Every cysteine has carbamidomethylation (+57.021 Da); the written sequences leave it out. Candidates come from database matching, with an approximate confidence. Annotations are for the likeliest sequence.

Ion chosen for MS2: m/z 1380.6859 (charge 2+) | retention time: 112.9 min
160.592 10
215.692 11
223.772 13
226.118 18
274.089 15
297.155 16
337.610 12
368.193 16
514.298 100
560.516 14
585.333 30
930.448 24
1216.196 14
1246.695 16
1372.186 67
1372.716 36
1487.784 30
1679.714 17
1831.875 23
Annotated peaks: {"y5": 514.298, "y6 +A": 585.333, "y9 +SEE": 930.448, "b13": 1487.784, "y17-NH3": 1831.875, "parent-NH3++": 1372.186, "internal-PQ": 226.118, "internal-APQ": 297.155, "internal-APQA": 368.193}
Best candidate: EYVRPGLPVTFIDEVDSEEAPQAAK, probability 60%

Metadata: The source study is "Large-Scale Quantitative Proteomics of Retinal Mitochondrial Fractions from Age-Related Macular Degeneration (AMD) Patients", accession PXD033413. The sample derives from Homo sapiens. Recorded for this sample: material: retinal pigment epithelium, organelle-enriched fraction; clinical group: no AMD (Minnesota Grading System stage 1). Proteins were cut into peptides with trypsin. MS/MS acquired on Orbitrap Fusion Lumos.